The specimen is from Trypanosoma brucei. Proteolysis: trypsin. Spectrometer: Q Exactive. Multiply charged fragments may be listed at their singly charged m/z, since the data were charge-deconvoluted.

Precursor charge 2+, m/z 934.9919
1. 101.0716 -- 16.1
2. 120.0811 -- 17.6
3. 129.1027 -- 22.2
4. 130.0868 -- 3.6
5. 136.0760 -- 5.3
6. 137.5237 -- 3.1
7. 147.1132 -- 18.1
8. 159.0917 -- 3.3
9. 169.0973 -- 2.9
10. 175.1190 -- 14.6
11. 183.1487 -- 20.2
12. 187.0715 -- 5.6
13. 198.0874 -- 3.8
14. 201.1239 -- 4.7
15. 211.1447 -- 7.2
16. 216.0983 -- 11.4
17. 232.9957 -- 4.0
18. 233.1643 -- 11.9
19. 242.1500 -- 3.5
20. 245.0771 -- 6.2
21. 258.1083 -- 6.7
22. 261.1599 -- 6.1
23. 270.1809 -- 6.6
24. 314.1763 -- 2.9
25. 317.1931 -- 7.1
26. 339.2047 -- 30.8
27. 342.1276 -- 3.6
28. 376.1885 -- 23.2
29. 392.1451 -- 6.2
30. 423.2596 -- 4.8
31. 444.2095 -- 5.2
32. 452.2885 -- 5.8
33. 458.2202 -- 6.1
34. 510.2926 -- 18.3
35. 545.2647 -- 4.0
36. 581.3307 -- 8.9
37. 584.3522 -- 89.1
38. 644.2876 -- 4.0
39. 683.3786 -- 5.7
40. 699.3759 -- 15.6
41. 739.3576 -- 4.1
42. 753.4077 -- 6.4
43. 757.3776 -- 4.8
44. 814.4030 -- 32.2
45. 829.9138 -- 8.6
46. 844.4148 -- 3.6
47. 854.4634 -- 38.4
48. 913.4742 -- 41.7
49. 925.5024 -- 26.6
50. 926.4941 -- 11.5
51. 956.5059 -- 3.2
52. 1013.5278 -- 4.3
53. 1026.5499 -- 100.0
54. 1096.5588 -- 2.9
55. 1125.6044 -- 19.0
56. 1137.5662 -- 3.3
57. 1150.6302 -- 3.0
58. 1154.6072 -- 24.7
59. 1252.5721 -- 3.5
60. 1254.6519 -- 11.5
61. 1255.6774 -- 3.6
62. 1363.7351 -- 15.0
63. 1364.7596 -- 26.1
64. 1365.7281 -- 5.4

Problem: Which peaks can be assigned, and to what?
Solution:
* 175.1190 = y1
* 317.1931 = y3
* 584.3522 = y6
* 699.3759 = y7
* 814.4030 = y8
* 913.4742 = y9
* 1026.5499 = y10
* 1154.6072 = y11
* 1364.7596 = y13
* 261.1599 = b2
* 376.1885 = b3
* 956.5059 = b8
* 233.1643 = a2
* 926.4941 = prec-NH3 2+
* 183.1487 = PI-CO internal
* 211.1447 = PI internal
* 242.1500 = IQ internal
* 245.0771 = DE internal
* 339.2047 = PIQ internal
* 342.1276 = DEP internal
* 392.1451 = FDE internal
* 452.2885 = PIQL internal
* 101.0716 = imm Q
* 120.0811 = imm F

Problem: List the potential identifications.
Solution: LFDEPIQLVDDPVAAAR - 99%

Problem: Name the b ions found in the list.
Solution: b2, b3 and b8.

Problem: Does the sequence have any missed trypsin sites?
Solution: No missed sites.

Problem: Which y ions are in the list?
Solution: y1, y3, y6, y7, y8, y9, y10, y11 and y13.

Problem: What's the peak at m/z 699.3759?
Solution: Peak at m/z 699.3759, assigned y7: the last 7 residues (DPVAAAR), charge 1+.